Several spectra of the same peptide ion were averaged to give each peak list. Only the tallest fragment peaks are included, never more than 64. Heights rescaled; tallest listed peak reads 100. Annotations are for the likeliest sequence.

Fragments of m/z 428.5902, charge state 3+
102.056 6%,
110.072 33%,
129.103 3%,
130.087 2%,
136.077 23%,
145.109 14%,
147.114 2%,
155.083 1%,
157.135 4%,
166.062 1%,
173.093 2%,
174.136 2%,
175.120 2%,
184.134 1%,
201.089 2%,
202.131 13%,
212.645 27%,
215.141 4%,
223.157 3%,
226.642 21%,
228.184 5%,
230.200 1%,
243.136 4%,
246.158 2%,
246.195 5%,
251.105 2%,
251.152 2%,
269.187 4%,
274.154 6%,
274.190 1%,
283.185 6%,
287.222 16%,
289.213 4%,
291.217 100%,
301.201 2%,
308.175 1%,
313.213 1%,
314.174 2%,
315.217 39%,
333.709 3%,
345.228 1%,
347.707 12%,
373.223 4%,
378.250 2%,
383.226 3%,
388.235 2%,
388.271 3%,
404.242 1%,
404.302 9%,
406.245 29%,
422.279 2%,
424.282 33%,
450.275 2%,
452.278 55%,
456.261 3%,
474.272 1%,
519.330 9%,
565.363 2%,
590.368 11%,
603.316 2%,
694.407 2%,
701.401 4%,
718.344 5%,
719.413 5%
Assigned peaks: 291.217 [y1+ +K(+144.10)] | 406.245 [y2+ +D] | 519.330 [y3+ +I] | 590.368 [y4+ +A] | 719.413 [y5+ +E] | 202.131 [b1+ +(+144.10)-G] | 315.217 [b2+ +I] | 452.278 [b3+ +H] | 226.642 [b3++] | 565.363 [b4+ +I] | 283.185 [b4++] | 694.407 [b5+ +E] | 347.707 [b5++] | 383.226 [b6++ +A] | 274.190 [y1-NH3+] | 388.235 [y2-H2O+] | 701.401 [y5-H2O+] | 174.136 [a1+] | 287.222 [a2+] | 424.282 [a3+] | 173.093 [int. EA-CO] | 201.089 [int. EA] | 215.141 [int. IE-CO] | 223.157 [int. IH-CO] | 243.136 [int. IE] | 251.152 [int. IH] | 314.174 [int. IEA] | 102.056 [immonium E] | 110.072 [immonium H] | 145.109 [tag ion]
Ranked matches: {"(+144.10)-GIHIEAIDK(+144.10)": 0.99}
Formula: C52[13C]6H98N14[15N]2O16
Calculated mass: 1282.7489 Da
Cleavages seen: 8 of 8

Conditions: The origin of the sample is Plasmodium falciparum. Precursors were fragmented using HCD.